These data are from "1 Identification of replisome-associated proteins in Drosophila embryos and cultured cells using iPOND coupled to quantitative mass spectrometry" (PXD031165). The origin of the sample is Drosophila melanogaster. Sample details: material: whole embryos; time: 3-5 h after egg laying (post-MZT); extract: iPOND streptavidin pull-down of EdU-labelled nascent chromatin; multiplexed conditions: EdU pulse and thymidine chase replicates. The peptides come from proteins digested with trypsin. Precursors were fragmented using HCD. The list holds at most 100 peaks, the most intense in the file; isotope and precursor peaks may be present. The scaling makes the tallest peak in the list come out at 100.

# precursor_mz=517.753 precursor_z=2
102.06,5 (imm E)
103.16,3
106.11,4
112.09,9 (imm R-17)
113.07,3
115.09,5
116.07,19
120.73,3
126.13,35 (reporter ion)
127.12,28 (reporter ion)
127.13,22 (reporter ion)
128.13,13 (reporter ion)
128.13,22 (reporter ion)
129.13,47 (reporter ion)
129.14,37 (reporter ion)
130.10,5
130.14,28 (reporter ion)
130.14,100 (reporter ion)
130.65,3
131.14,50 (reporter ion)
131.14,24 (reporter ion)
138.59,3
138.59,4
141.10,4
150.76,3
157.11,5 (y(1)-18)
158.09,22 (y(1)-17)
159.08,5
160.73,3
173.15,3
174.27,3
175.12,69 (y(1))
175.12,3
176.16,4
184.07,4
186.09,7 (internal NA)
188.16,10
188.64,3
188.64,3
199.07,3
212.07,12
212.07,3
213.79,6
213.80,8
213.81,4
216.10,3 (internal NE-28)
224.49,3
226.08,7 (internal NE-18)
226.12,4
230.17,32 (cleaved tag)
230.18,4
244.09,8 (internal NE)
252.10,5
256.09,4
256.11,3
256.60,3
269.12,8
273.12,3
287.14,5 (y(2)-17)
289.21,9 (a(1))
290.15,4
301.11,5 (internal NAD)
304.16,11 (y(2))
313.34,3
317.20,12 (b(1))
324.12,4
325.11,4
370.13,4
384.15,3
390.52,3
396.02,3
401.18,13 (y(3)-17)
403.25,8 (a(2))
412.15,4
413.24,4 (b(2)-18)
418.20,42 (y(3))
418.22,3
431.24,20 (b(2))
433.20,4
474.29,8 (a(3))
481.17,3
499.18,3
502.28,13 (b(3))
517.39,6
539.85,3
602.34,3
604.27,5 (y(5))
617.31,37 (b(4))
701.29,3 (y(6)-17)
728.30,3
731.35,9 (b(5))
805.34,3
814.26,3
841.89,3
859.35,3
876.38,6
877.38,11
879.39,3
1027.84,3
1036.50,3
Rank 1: (tmt)-SNADNER
Probability: 90%
Could also be: -
PTMs: a TMT 6/10/11-plex tag on the N-terminus
Theoretical neutral mass: 1033.4991 Da
Explained intensity: 74%
Bond coverage: 6 of 6
Taxon: Drosophila melanogaster
Residues the ladder does not order: none